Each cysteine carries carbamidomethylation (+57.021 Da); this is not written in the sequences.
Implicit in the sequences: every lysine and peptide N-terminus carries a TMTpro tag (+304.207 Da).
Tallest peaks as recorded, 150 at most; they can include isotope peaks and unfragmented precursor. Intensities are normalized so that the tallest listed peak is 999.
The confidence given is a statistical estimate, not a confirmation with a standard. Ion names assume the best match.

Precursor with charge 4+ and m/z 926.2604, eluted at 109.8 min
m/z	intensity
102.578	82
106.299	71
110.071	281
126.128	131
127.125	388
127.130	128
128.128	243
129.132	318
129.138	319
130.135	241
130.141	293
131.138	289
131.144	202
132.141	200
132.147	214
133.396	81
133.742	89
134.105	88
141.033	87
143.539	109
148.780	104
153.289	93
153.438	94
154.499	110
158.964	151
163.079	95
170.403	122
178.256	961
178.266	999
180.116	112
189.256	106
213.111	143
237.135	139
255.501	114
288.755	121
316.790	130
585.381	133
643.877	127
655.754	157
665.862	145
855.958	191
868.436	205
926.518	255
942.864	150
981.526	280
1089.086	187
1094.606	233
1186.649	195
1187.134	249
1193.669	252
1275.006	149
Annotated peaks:
mz,ion
1186.649,y18^2
868.436,b5
981.526,b6
1094.606,b7
1193.669,b8
665.862,b9^2
110.071,imm H
126.128,reporter
127.125,reporter
127.130,reporter
128.128,reporter
129.132,reporter
129.138,reporter
130.135,reporter
130.141,reporter
131.138,reporter
131.144,reporter
132.141,reporter
132.147,reporter
Candidates, best first:
  SYSPELIVHPVLDSSNAVEEVEKWLPR - 0.60

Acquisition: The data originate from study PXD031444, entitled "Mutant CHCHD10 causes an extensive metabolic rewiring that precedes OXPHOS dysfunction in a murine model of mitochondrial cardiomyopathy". Species sampled: Mus musculus. Conditions of this sample: material: heart. Digestion: trypsin. Tandem mass spectra were obtained on Orbitrap Fusion Lumos by means of HCD fragmentation.